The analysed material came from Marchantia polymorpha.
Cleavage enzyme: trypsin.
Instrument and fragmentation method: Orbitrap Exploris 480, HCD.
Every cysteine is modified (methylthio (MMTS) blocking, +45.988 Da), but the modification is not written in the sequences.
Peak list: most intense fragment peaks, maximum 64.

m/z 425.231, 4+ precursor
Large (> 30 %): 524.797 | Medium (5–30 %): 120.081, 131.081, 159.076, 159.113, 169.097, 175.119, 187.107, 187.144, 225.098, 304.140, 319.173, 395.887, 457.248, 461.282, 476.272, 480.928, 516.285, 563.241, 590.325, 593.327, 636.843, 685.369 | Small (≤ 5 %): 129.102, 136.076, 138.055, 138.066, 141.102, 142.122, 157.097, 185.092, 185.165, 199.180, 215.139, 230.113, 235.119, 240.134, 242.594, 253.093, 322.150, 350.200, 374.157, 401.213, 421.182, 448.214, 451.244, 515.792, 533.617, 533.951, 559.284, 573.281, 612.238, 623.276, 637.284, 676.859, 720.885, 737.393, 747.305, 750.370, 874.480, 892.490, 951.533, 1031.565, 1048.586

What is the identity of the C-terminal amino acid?
Arginine (R).

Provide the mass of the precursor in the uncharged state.
Neutral mass: 1696.895 Da; formula: (m/z − 1.00728) × 4.

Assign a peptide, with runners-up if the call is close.
* VSAAPSHPPLSPRPER (99%)

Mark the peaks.
524.797 -> y9++, 685.369 -> y12++, 457.248 -> y12+++, 159.076 -> internal SA, 476.272 -> y8++, 175.119 -> y1, 159.113 -> a2, 636.843 -> y11++, 395.887 -> y10+++, 131.081 -> internal SA-CO, 593.327 -> y10++, 516.285 -> y9-NH3++, 187.107 -> b2, 480.928 -> y13+++, 304.140 -> internal PSH-H2O, 169.097 -> b2-H2O, 225.098 -> internal SH, 319.173 -> y5-NH3++, 350.200 -> y9+++, 322.150 -> internal PSH, 1048.586 -> y9, 230.113 -> internal SAA, 185.092 -> internal PS, 951.533 -> y8, 533.951 -> y15+++ isotope, 515.792 -> y9-H2O++, 676.859 -> y12-NH3++, 720.885 -> y13++, 157.097 -> internal PS-CO, 240.134 -> b3-H2O, 1031.565 -> y9-NH3, 235.119 -> internal HP, 401.213 -> y3, 533.617 -> y15+++

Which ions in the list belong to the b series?
b2.